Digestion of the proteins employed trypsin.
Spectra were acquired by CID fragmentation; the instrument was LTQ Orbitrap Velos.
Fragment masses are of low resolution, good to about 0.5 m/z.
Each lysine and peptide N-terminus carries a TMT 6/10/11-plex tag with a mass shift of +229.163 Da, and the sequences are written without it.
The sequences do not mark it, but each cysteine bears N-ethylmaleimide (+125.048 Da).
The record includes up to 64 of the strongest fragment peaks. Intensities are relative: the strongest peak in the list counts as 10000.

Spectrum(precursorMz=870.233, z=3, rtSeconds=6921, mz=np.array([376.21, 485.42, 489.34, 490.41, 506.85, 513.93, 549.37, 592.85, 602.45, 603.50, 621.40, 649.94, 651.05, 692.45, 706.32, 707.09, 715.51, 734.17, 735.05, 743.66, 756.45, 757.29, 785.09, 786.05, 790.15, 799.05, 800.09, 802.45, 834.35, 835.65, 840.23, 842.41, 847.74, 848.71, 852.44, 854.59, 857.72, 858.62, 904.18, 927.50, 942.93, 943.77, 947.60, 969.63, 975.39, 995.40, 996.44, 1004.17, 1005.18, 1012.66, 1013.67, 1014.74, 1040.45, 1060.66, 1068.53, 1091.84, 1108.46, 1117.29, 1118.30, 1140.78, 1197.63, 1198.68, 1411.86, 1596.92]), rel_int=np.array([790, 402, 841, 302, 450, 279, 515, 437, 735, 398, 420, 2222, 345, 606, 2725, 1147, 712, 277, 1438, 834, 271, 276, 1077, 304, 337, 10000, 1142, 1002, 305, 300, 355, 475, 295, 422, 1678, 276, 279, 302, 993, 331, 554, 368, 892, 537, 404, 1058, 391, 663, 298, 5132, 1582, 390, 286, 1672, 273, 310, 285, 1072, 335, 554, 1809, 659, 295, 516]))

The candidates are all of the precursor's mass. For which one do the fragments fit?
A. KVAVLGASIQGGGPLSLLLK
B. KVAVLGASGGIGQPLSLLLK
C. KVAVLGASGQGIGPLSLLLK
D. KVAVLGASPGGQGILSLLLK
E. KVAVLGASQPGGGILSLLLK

The answer is B. b and y ions matched: 22 for A, 29 for B, 23 for C, 18 for D and 19 for E.

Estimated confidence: very strong
Fragment assignments:
y1: 376.21
y2: 489.34
y3: 602.45
y4: 715.51
y5: 802.45
y7: 1012.66
y7^2: 506.85
y8: 1140.78
y9: 1197.63
y13^2: 756.45
b5: 969.63
b5^2: 485.42
b6^2: 513.93
b7^2: 549.37
b8^2: 592.85
b9^2: 621.40
b10^2: 649.94
b11: 1411.86
b11^2: 706.32
b12^2: 735.05
b13: 1596.92
b13^2: 799.05
b14^2: 847.74
b15^2: 904.18
b16^2: 947.60
b17^2: 1004.17
b18^2: 1060.66
b19^2: 1117.29
b17-H2O^2 or b17-NH3^2: 995.40
y2 iso1: 490.41
y7 iso1: 1013.67
y9 iso1: 1198.68